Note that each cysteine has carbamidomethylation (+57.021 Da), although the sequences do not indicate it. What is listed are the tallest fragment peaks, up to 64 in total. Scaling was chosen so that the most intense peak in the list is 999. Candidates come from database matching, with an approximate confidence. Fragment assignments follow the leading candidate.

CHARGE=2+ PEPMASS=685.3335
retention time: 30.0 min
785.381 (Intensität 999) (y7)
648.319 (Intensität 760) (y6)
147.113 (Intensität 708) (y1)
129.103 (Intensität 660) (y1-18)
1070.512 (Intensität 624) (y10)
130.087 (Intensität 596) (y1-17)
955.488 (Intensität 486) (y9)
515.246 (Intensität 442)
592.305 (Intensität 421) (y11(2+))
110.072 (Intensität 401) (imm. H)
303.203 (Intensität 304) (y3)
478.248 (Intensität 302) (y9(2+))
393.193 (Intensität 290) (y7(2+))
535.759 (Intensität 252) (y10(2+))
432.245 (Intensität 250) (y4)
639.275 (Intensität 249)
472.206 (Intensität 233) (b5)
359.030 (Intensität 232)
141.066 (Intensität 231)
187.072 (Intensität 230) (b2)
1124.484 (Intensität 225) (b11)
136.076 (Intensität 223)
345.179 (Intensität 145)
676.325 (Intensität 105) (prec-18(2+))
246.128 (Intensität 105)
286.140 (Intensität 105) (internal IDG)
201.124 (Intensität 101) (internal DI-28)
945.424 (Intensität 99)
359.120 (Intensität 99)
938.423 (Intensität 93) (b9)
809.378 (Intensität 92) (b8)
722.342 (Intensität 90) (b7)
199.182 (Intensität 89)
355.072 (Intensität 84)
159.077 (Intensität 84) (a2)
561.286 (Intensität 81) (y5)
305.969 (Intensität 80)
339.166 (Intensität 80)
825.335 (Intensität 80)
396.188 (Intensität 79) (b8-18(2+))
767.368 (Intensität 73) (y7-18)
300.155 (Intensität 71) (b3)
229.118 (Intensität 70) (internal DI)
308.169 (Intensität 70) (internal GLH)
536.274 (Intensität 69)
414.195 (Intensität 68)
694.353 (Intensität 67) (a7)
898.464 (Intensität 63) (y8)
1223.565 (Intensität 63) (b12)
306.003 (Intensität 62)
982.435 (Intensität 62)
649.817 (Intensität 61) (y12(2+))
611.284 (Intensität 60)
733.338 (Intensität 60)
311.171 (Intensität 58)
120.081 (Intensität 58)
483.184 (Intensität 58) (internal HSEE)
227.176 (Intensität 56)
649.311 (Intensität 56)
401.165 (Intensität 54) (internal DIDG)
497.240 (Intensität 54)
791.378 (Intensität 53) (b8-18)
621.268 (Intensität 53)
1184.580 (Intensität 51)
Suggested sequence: ADIDGLHSEEGVK
Match probability: 0.99
Other contenders: n/a
Chemical formula: C57H92N16O23
Monoisotopic mass: 1368.6521 Da
Mass error: +0.2 ppm
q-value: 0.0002
Species: Clostridioides difficile

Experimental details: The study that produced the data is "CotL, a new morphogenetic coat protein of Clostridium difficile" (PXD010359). The biological material was derived from Clostridioides difficile 630. Digestion was done with trypsin. The fragmentation method was HCD, and the measurements were made on Q Exactive HF.